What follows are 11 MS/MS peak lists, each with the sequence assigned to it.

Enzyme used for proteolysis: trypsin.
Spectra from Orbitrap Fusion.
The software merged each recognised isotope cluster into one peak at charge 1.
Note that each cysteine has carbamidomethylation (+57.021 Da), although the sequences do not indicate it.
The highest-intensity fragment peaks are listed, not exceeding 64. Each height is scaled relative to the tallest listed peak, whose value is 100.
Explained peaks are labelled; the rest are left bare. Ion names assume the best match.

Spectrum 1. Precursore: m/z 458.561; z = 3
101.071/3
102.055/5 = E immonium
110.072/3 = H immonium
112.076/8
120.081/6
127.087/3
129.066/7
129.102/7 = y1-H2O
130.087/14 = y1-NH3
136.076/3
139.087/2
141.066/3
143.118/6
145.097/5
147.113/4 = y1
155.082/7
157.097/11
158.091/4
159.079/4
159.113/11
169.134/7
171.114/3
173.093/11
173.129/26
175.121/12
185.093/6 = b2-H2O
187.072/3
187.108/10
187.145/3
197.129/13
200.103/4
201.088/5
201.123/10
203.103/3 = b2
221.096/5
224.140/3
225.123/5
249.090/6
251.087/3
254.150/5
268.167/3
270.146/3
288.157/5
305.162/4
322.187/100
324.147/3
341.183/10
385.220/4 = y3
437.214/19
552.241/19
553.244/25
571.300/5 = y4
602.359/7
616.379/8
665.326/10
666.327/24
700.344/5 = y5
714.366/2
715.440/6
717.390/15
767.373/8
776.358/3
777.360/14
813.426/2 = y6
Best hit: TTADATLEWHTK
Estimated confidence: 90%
Molecular formula: C60H92N16O21; Calculated mass: 1372.6623 Da; Cleavages seen: 6 of 11; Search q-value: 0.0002

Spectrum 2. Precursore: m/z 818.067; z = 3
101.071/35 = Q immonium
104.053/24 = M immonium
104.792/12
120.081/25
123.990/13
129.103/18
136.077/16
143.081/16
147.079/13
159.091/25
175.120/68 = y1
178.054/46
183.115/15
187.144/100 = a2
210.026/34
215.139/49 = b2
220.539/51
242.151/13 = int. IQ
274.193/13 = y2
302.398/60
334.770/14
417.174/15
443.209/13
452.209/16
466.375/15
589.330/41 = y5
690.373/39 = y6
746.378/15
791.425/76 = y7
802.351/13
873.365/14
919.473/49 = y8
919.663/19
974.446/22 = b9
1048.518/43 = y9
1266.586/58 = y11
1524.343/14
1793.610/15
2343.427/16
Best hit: TIQTDTNEAVISMEQTTSEVVR
Estimated confidence: 90%
Molecular formula: C100H170N28O41S; Calculated mass: 2451.1799 Da; Cleavages seen: 10 of 21; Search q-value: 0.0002

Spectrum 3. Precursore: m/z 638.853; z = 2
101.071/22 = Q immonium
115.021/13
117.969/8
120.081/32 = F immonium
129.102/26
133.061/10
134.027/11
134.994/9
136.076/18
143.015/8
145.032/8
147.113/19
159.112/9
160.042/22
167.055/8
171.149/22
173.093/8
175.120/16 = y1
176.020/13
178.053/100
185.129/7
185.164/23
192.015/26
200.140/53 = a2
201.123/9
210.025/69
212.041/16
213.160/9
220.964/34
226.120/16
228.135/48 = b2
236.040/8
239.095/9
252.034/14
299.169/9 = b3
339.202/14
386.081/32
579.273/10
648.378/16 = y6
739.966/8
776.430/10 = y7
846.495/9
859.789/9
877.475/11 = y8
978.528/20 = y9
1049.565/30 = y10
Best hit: NLATTQGAVVFR
Estimated confidence: 99%
Molecular formula: C56H93N17O17; Calculated mass: 1275.6935 Da; Cleavages seen: 6 of 11; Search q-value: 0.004

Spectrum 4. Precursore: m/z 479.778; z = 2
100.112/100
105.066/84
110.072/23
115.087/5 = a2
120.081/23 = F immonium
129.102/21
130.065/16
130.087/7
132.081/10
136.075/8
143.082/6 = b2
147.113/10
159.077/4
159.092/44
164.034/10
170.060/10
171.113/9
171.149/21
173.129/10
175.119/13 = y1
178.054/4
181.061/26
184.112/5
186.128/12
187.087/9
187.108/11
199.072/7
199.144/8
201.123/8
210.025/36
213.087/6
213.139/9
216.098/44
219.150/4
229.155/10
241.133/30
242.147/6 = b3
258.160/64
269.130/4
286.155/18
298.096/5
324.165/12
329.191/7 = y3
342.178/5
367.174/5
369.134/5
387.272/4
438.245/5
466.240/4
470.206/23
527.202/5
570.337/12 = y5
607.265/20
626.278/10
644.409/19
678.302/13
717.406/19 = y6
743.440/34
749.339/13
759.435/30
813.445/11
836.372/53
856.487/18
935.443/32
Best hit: AAVFIQPGR
Estimated confidence: 90%
Molecular formula: C44H71N13O11; Calculated mass: 957.5396 Da; Cleavages seen: 5 of 8; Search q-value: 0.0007

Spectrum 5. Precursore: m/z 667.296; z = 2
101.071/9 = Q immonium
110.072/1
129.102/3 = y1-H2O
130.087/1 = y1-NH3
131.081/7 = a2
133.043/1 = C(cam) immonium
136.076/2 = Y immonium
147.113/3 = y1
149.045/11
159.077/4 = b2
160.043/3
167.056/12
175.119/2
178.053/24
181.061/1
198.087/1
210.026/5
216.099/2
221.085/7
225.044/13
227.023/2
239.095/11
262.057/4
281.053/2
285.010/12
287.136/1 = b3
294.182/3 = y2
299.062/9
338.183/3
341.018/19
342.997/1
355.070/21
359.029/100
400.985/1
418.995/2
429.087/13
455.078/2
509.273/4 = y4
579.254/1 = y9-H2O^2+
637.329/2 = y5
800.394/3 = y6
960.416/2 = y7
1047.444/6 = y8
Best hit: SAQSCYQSQFK
Estimated confidence: 90%
Molecular formula: C56H84N16O20S; Calculated mass: 1332.5769 Da; Cleavages seen: 8 of 10; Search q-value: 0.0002

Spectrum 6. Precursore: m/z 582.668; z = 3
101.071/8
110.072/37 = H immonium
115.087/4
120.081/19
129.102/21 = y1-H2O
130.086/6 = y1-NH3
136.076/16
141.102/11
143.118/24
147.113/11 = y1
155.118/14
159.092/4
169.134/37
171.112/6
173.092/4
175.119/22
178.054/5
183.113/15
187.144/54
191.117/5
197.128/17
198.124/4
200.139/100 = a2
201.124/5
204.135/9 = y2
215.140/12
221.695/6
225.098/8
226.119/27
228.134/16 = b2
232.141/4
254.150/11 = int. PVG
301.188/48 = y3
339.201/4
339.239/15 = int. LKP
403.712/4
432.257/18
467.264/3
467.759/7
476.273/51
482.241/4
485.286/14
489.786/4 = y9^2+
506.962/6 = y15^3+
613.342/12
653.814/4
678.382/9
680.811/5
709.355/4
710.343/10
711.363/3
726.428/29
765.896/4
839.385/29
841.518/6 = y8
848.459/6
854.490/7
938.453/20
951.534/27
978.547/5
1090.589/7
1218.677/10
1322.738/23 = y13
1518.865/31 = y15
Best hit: NIPVGSTVHGIELKPGK
Estimated confidence: 90%
Molecular formula: C78H132N22O23; Calculated mass: 1744.9836 Da; Cleavages seen: 7 of 16; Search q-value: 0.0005

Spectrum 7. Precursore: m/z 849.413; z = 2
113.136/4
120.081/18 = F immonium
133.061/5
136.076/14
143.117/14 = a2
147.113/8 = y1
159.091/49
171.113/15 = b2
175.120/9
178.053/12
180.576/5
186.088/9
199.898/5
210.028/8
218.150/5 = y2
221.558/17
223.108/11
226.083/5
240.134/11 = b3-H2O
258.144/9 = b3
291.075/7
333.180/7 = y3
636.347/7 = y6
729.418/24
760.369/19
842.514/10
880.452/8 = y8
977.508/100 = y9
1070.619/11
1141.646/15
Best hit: VASFDSNPPFGFVDAK
Estimated confidence: 99%
Molecular formula: C79H112N18O24; Calculated mass: 1696.8097 Da; Cleavages seen: 8 of 15; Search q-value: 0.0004

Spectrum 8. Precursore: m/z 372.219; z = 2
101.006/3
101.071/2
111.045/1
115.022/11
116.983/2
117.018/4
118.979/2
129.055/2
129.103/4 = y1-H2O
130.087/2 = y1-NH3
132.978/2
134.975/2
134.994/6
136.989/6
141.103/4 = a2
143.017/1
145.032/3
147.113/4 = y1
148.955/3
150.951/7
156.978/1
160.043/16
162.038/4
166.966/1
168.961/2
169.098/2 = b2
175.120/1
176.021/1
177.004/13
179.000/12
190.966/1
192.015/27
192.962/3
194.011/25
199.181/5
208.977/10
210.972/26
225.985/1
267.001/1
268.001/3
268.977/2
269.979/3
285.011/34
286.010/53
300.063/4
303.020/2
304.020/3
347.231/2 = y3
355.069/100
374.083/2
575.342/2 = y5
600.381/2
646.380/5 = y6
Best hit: PALDSLK
Estimated confidence: 90%
Molecular formula: C33H58N8O11; Calculated mass: 742.4225 Da; Cleavages seen: 4 of 6; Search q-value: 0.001

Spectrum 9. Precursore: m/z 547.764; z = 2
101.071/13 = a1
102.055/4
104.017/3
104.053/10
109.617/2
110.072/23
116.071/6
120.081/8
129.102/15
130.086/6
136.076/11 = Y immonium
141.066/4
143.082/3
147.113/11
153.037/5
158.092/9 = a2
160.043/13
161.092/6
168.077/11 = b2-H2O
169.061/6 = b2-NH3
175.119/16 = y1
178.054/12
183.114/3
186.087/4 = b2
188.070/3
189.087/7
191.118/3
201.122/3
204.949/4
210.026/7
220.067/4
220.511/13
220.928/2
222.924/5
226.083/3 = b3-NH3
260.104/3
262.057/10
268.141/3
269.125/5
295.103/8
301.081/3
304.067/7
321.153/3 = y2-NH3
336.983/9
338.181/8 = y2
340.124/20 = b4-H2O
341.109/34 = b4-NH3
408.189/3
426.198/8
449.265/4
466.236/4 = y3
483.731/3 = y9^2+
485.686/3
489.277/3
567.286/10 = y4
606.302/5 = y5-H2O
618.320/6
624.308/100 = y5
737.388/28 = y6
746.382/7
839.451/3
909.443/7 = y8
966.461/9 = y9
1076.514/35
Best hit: QGGDIGTQYR
Estimated confidence: 99%
Molecular formula: C45H71N15O17; Calculated mass: 1093.5152 Da; Cleavages seen: 8 of 9; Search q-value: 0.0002

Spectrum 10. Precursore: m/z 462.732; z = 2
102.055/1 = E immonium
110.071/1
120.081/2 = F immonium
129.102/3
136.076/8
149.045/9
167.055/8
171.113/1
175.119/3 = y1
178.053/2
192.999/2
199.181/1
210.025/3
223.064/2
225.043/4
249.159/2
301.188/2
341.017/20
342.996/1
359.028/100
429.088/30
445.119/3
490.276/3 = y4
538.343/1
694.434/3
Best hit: ASEFPAFR
Estimated confidence: 90%
Molecular formula: C43H61N11O12; Calculated mass: 923.4501 Da; Cleavages seen: 2 of 7; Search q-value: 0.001

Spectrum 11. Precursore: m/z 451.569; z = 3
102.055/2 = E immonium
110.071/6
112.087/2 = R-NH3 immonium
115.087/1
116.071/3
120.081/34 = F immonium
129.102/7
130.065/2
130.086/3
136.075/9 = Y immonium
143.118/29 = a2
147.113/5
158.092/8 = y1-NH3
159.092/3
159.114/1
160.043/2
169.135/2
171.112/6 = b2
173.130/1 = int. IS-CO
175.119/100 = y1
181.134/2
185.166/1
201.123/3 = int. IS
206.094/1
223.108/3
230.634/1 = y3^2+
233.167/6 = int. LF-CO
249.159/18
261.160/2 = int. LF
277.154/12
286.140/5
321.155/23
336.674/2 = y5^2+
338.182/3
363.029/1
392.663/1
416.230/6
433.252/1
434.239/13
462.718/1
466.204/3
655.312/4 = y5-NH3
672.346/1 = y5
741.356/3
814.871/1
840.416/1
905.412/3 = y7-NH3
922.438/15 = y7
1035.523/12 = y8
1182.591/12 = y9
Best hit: GLFISYPDRER
Estimated confidence: 99%
Molecular formula: C61H93N17O18; Calculated mass: 1351.6884 Da; Cleavages seen: 6 of 10; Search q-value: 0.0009